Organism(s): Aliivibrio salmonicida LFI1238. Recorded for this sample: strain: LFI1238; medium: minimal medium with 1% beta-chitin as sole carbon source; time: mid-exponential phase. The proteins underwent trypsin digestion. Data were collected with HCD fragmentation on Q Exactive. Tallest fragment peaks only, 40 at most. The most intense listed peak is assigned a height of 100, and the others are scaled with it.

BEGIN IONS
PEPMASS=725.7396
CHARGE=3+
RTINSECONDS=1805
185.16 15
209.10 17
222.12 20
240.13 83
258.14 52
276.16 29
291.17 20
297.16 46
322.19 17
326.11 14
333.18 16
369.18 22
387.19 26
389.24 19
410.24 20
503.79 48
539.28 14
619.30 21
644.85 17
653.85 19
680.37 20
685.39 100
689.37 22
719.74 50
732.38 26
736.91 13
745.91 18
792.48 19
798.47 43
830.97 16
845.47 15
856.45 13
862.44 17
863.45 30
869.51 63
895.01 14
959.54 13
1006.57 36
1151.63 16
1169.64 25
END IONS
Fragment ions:
mz,ion
209.10,int. HA
240.13,b2-H2O
258.14,b2
276.16,y2
297.16,int. PAQ
322.19,int. ALH
369.18,b3-H2O
387.19,b3
389.24,y3
410.24,int. LPAQ
503.79,y9++
539.28,int. PAQIE
644.85,b11-H2O++
653.85,b11++
680.37,b12-H2O++
685.39,y6
689.37,b12++
719.74,precursor-H2O+++
736.91,b13-H2O++
745.91,b13++
798.47,y7
830.97,y15++
869.51,y8
895.01,y16++
959.54,y17++
1006.57,y9
1151.63,b10-H2O
1169.64,b10
Proposed sequence: EKEKEIVEALHALPAQIEK - 0.99
Modifications: none; Calculated mass: 2174.1947 Da; Intensity explained: 80%; Protein match: Glutamine--fructose-6-phosphate aminotransferase [isomerizing] (glmS, B6EN88); Position in protein: 430-448; Species: Aliivibrio salmonicida; Observed mass: 2174.197 Da
Probable second peptide in the scan: TELRLENQSDM(+15.99)LIDNVSGK/3 at m/z 726.70, with y3 291.17, y6 619.30, y7 732.38, y8 845.47, b7 856.45